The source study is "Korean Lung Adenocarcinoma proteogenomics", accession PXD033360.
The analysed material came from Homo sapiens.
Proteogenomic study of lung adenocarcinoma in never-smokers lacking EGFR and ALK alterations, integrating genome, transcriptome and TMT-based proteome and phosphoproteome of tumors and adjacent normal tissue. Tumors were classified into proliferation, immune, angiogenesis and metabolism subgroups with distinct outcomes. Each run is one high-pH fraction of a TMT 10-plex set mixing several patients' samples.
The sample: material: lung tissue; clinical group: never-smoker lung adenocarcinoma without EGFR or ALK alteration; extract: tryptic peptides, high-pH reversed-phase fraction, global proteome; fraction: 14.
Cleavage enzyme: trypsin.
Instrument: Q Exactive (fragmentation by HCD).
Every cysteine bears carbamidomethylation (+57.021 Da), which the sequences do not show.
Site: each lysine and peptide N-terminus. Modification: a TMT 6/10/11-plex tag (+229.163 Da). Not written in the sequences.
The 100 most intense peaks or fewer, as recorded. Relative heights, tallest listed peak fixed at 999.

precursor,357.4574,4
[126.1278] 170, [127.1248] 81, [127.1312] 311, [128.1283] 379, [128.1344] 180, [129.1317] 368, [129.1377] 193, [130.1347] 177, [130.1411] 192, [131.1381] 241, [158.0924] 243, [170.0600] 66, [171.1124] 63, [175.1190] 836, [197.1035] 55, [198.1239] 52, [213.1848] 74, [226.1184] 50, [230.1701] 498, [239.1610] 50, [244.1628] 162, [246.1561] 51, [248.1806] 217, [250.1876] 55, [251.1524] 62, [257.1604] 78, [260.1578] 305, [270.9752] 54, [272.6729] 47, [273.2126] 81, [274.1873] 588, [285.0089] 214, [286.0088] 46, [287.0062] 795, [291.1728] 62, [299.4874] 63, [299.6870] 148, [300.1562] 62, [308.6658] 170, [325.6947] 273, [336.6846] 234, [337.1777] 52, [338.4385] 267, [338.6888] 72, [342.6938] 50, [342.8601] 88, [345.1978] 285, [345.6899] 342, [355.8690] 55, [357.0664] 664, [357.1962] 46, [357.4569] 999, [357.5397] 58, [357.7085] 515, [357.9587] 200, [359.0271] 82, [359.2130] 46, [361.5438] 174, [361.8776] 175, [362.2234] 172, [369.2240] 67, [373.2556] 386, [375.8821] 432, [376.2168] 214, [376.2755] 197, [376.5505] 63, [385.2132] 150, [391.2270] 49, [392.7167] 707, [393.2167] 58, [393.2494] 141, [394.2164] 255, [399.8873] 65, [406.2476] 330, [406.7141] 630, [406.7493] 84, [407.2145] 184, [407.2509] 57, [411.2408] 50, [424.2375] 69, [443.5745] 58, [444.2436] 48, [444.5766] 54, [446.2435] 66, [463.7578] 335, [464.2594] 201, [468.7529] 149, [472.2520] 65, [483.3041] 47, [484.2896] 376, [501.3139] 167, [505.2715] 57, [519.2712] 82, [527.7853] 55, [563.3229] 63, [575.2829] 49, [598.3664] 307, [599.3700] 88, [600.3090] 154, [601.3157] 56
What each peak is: prec^4 = 357.4569, y1 = 175.1190, b5-17^2 = 406.7141, y2 = 274.1873, prec^4+i = 357.7085, cleaved tag = 230.1701, y3 = 373.2556, reporter = 128.1283, y4-17 = 484.2896, reporter = 129.1317, b6^2 = 463.7578, y7^2 = 406.2476, reporter = 127.1312, y5 = 598.3664, b1 = 345.1978, y1-17 = 158.0924, reporter = 131.1381, b6^2+i = 464.2594, prec^4+2i = 357.9587, reporter = 129.1377, reporter = 130.1411, b5-17^2+i = 407.2145, reporter = 128.1344, reporter = 130.1347, y9^3+i = 361.8776, y9^3 = 361.5438, reporter = 126.1278, b3^2 = 308.6658, y4 = 501.3139, b8^3 = 385.2132, y5^2 = 299.6870, y5+i = 599.3700, y7^2+i = 406.7493, b7-17^2 = 519.2712, reporter = 127.1248, y2-17 = 257.1604, y6-17^2 = 369.2240, b3-17^2 = 300.1562, y5-17^2 = 291.1728, b2^2 = 251.1524, y7^2+2i = 407.2509, b7^2 = 527.7853, b4^2 = 337.1777, int(PQ-28) = 198.1239, int(PQ) = 226.1184, y4-18 = 483.3041
Putative peptide: DRDGRPQVVR, very high, 99%
Monoisotopic mass: 1425.8003 Da
Precursor error: +0.1 ppm
Intensity explained: 58%
Cleavages seen: 9 of 9
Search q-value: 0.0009
Source protein: Tenascin-X (TNXB, P22105)
Order not shown by the fragments: none